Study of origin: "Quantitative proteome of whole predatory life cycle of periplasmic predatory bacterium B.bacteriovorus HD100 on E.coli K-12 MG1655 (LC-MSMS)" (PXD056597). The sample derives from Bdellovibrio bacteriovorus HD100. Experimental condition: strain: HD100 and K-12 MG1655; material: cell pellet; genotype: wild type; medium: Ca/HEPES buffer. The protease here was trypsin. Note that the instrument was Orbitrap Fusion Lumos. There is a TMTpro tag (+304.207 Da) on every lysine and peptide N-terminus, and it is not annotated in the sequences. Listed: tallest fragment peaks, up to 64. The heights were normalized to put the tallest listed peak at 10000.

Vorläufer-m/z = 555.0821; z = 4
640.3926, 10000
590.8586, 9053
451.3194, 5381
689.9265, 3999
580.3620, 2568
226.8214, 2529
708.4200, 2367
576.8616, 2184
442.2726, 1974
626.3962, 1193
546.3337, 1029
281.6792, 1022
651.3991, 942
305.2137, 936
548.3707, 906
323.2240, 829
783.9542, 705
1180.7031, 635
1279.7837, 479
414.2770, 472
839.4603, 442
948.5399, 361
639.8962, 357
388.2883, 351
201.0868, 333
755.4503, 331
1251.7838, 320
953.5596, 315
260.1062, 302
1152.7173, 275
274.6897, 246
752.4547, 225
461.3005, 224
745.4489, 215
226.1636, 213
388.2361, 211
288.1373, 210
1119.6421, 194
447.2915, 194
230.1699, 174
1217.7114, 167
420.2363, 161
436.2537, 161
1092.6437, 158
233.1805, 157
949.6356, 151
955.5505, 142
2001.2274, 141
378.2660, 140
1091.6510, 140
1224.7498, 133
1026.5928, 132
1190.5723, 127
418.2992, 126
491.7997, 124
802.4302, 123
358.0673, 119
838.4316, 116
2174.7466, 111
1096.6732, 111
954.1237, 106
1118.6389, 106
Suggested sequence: HRLPLTSAVVMGAEK (almost certain, 99%)
Formula: C86[13C]14H171N23[15N]4O26S | Monoisotopic mass: 2216.2960 Da | Cleavages seen: 9 of 14 | From protein: Glycerol-3-phosphate dehydrogenase (glpD, Q6MR87) | Residues: 263-277 | Measured neutral mass: 2216.299 Da
Explained peaks: internal AE 201.0868, y1++ 226.1636, internal MGA 260.1062, y2-H2O++ 281.6792, internal VMG 288.1373, tag ion 305.2137, a1+ 414.2770, y5++ 420.2363, b1+ 442.2726, y1+ 451.3194, b5++ 461.3005, b7-H2O++ 546.3337, y2+ 580.3620, b8++ 590.8586, b9++ 640.3926, y3+ 651.3991, b10++ 689.9265, y4+ 708.4200, b11++ 755.4503, b12++ 783.9542, y5+ 839.4603, b7-NH3+ 1092.6437, a8+ 1152.7173, b8+ 1180.7031, a9+ 1251.7838, b9+ 1279.7837